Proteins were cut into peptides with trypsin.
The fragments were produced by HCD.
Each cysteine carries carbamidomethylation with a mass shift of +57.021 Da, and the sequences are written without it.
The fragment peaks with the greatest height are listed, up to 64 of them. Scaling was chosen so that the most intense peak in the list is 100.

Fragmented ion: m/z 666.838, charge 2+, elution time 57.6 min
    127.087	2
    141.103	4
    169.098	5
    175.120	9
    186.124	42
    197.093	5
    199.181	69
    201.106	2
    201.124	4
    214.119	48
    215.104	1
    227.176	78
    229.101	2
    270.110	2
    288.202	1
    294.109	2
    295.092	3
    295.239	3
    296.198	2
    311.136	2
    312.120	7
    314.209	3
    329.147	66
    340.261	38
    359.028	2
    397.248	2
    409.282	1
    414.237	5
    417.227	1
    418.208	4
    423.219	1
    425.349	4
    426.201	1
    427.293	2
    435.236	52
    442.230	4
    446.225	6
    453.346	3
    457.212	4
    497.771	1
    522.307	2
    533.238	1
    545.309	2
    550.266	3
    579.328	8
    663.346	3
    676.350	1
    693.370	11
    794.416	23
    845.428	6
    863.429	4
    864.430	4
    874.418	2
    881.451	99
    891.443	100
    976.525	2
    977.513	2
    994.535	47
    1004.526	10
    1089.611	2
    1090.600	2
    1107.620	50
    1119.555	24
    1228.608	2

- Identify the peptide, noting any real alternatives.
  NVDIPMLDPYR, very strong, 99%

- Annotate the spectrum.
  y1	175.120
a2	186.124
b2-NH3	197.093
int(PM-CO)	201.106
b2	214.119
int(VD)	215.104
int(PM)	229.101
b3-H2O	311.136
b3-NH3	312.120
b3	329.147
a4	414.237
y3-H2O	417.227
y3-NH3	418.208
y3	435.236
b4	442.230
y7++	446.225
int(DIPM)	457.212
y4-NH3	533.238
y4	550.266
y5	663.346
y7-NH3	874.418
y7	891.443
y8	1004.526
y9	1119.555

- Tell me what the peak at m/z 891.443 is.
  You are looking at y7 at m/z 891.443, which corresponds to the last 7 residues (PMLDPYR), charge 1+.